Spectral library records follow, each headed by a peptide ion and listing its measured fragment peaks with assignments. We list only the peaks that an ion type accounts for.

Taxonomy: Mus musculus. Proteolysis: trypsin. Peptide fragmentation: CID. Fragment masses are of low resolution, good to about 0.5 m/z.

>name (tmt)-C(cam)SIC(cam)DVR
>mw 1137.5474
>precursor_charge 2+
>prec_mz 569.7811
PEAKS
175.04=5 y1
257.12=2 y2-NH3
274.11=50 y2
560.74=22 parent-H2O 2+
865.28=100 b5
964.17=18 b6
965.10=2 b6 13C
//
Probability correct: 0.85

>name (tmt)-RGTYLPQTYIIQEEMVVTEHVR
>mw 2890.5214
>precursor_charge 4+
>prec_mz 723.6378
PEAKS
411.13=20 y3
540.27=25 y4
550.35=18 y9 2+
573.79=13 b8 2+
641.22=73 y5
642.23=13 y5 13C
655.39=51 b9 2+
691.57=13 y17 3+
711.77=100 b10 2+
740.17=91 y6
768.23=44 b11 2+
791.89=13 y13 2+
832.48=54 b12 2+
839.25=33 y7
897.04=56 b13 2+
961.91=82 b14 2+
970.35=20 y8
1027.11=93 b15 2+
1076.62=39 b16 2+
//
Probability correct: 0.99

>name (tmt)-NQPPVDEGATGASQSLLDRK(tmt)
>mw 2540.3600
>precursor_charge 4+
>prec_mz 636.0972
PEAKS
376.17=32 y1
380.75=23 y4 2+
472.16=24 b2
544.82=13 y7 2+
569.37=41 b3
588.30=21 y8 2+
619.80=92 b10 2+
652.44=100 y10 2+
702.91=47 y11 2+
738.36=10 y12 2+
765.21=19 b5
766.95=27 y13 2+
//
Probability correct: 0.99

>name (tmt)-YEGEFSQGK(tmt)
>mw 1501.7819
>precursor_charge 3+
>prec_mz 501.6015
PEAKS
365.19=26 a1
376.23=42 y1
428.32=70 b5 2+
433.18=100 y2
491.16=70 y7 2+
526.77=35 b7-H2O 2+
535.74=31 b7 2+
561.18=27 y3 or b3-H2O
564.35=39 b8 2+
//
Probability correct: 0.99

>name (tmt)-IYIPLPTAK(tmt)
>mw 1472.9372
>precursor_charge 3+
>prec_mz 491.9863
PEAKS
314.19=9 y4-H2O 2+
323.30=36 y4 2+
358.74=7 b4 2+
376.23=4 y1
415.35=7 b5 2+
428.25=3 y6 2+
486.02=100 parent-H2O 3+
514.29=2 b7 2+
540.81=5 b8-H2O 2+
549.88=3 b8 2+
627.28=2 y4-H2O
645.27=4 y4
829.30=16 b5
830.38=5 b5 13C
//
Probability correct: 0.99